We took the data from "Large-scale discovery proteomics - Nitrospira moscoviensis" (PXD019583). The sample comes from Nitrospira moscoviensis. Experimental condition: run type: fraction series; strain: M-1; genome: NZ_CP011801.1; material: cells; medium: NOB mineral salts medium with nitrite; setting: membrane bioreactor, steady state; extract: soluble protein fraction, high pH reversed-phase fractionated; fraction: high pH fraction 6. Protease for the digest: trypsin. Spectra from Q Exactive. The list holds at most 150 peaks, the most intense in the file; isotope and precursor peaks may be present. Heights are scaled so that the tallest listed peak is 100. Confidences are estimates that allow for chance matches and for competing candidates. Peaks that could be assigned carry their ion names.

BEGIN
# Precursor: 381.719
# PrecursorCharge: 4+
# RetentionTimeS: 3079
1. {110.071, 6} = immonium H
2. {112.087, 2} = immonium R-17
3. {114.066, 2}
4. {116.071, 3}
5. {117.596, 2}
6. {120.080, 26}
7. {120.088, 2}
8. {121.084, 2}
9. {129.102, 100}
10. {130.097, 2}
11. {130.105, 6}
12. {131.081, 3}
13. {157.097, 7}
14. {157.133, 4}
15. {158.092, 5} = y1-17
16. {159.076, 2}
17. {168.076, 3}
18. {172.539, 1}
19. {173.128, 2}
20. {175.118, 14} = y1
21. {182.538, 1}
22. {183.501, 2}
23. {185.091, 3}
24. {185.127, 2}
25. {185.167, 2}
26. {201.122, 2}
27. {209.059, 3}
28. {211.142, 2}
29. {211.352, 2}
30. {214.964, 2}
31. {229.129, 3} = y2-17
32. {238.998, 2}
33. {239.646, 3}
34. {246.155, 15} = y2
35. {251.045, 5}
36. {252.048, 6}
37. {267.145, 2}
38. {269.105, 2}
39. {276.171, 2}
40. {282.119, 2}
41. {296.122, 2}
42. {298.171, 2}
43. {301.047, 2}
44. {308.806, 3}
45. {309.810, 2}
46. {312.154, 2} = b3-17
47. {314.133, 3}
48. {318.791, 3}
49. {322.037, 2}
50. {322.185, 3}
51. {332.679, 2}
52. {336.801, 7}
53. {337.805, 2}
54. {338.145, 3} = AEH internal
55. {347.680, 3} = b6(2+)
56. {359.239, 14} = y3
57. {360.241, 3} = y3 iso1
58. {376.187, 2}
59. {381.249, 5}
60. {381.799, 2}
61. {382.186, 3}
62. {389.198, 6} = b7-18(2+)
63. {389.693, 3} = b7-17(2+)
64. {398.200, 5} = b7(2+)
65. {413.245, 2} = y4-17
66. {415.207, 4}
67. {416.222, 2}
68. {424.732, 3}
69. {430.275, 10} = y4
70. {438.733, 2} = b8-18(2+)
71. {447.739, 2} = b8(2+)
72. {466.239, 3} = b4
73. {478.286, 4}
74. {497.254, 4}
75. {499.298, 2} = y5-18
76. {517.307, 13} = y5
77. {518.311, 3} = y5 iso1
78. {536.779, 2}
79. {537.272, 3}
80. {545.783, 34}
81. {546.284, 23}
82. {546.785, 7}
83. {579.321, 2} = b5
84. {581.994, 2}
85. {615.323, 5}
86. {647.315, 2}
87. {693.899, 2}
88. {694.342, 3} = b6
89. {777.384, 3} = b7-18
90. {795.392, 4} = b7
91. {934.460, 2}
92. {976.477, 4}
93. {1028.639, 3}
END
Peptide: KAEHLDTVLSALAR (99%)
PTMs: none
Calculated mass: 1522.8467 Da
Cleavages seen: 10 of 13
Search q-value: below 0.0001
From protein: Pyrophosphate--fructose 6-phosphate 1-phosphotransferase (pfp, A0A0K2GGX4)
Precursor neutral mass: 1522.847 Da
Residues the ladder does not order: K1-H4